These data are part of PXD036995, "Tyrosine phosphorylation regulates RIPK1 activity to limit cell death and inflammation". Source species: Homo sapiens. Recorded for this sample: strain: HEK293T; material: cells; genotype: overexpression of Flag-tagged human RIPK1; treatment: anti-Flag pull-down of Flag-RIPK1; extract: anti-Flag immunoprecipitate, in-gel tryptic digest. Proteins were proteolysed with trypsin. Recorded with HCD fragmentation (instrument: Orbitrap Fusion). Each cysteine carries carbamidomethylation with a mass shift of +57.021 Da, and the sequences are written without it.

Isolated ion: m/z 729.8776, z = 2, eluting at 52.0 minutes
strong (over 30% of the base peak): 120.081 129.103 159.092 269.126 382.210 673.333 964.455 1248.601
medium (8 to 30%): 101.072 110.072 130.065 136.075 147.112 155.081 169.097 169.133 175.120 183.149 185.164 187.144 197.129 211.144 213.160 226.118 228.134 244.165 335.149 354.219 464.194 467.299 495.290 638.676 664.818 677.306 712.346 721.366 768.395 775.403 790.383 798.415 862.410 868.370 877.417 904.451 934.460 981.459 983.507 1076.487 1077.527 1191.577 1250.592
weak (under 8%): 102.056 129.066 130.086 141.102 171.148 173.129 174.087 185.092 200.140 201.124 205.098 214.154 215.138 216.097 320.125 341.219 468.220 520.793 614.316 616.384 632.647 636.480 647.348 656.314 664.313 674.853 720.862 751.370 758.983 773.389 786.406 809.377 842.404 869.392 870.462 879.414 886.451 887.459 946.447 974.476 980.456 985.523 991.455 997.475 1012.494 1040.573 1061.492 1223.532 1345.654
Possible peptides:
1. LPGNISSLNVECR - 99%
PTMs: only the fixed ones
Formula: C60H103N19O21S
Calculated mass: 1457.7297 Da
Explained intensity: 40%
Bond coverage: 11 of 12
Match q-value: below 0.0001
Protein match: Poly(ADP-ribose) glycohydrolase (PARG, Q86W56)
Protein positions: 386-398
Taxon: Homo sapiens
Measured neutral mass: 1457.741 Da
Stretches of unproven order: N9-V10
Matched peaks: y1+ at 175.120; y2+ at 335.149; y3+ at 464.194; y5+ at 677.306; y6+ at 790.383; y7+ at 877.417; y8+ at 964.455; y9+ at 1077.527; y10+ at 1191.577; y11+ at 1248.601; y12+ at 1345.654; y12++ at 673.333; b2+ at 211.144; b4+ at 382.210; b5+ at 495.290; y8-H2O+ at 946.447; y12-H2O++ at 664.313; y12-NH3++ at 664.818; a2+ at 183.149; a5+ at 467.299; parent-H2O++ at 720.862; parent-NH3++ at 721.366; internal-PGN at 269.126; Imm-E at 102.056